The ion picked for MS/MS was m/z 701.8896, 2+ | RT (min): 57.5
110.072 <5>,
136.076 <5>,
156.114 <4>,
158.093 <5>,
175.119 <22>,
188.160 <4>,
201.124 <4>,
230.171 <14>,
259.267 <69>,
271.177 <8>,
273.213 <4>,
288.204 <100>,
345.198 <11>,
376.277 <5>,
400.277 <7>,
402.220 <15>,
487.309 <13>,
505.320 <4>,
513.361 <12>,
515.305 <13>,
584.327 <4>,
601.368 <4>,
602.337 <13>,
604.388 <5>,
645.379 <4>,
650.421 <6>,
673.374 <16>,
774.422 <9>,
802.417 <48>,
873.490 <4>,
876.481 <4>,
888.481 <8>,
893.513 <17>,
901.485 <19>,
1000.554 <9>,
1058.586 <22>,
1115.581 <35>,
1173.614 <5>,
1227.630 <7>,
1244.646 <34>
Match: [+229.1629]-DGISAEVVDLR
ID confidence: 0.99
Could also be: none
PTMs: a TMT 6/10/11-plex tag on the N-terminus | Calculated monoisotopic mass: 1401.7666 Da | Precursor mass error: -1.4 ppm | Protein match: Pyruvate dehydrogenase E1 component subunit beta (pdhB, P21882) | Protein's organism: Bacillus subtilis | Neutral mass: 1401.765 Da | Residues whose order the peaks leave open: none
Peak assignments:
110.072 <5> "?",
136.076 <5> "?",
156.114 <4> "?",
158.093 <5> "y1-NH3",
175.119 <22> "y1",
188.160 <4> "?",
201.124 <4> "internal IS",
230.171 <14> "tag ion",
259.267 <69> "?",
271.177 <8> "y2-NH3",
273.213 <4> "?",
288.204 <100> "y2",
345.198 <11> "b1",
376.277 <5> "?",
400.277 <7> "?",
402.220 <15> "b2",
487.309 <13> "a3",
505.320 <4> "?",
513.361 <12> "?",
515.305 <13> "b3",
584.327 <4> "b4-H2O",
601.368 <4> "y5",
602.337 <13> "b4",
604.388 <5> "?",
645.379 <4> "a5",
650.421 <6> "?",
673.374 <16> "b5",
774.422 <9> "a6",
802.417 <48> "b6",
873.490 <4> "a7",
876.481 <4> "?",
888.481 <8> "y8",
893.513 <17> "?",
901.485 <19> "b7",
1000.554 <9> "b8",
1058.586 <22> "y10",
1115.581 <35> "b9",
1173.614 <5> "?",
1227.630 <7> "?",
1244.646 <34> "?"
Likely also present: [+229.1629]-AVIHQDVYDEVVEK[+229.1629] [z=3] - 376.277 [y1]; 400.277 [b2]; 505.320 [y2]; 513.361 [b3]; 604.388 [y3]; 650.421 [b4]; 893.513 [b6]

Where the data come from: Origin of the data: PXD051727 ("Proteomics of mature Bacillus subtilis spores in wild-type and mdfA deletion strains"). Material from Bacillus subtilis PY79 was analysed. Sample conditions: strain: PY79; material: mature spores; extract: high pH reversed-phase peptide fraction; fraction: 1. Digested with trypsin. Data were collected on Orbitrap Fusion.